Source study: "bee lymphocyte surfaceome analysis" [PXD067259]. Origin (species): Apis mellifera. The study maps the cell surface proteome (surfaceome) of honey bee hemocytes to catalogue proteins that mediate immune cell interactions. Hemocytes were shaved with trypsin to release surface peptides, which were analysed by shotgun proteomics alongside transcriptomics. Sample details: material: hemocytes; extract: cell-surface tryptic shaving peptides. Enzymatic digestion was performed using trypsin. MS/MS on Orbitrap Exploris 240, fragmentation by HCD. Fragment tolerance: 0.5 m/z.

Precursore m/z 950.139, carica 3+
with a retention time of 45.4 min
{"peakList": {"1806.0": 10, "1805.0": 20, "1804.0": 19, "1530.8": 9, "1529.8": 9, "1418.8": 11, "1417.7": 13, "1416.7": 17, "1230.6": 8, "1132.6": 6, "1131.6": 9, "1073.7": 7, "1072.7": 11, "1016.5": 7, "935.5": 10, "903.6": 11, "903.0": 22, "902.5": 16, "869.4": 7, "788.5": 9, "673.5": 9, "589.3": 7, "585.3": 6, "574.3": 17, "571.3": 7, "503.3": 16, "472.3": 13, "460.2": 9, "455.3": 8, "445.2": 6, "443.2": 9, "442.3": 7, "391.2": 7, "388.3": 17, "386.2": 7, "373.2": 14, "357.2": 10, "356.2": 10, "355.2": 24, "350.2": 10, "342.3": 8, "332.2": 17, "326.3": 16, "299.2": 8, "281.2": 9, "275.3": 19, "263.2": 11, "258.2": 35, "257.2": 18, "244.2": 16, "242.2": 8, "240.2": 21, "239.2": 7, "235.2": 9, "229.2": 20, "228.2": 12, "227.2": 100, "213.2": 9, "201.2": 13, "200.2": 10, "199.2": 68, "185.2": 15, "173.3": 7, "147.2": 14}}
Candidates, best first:
1. ILVEQDFSLPSNSGSTTHFDVADIQK (99%)
Elemental formula: C125H194N32O44
Calculated mass: 2847.3927 Da
Intensity explained: 47%
Backbone bonds with an ion: 13 of 25
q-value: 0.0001
Organism: Apis mellifera
Order not fixed by the main ion series: Q5-L9, P10-T17
Peak labels: 147.2 is y1+; 199.2 is a2+; 227.2 is b2+; 257.2 is y2-H2O+; 258.2 is y2-NH3+; 275.3 is y2+; 326.3 is b3+; 388.3 is y3+; 455.3 is b4+; 503.3 is y4+; 574.3 is y5+; 673.5 is y6+; 788.5 is y7+; 902.5 is y17++; 935.5 is y8+; 1072.7 is y9+; 1073.7 is y9+ M+1; 1804.0 is y17+; 1805.0 is y17+ M+1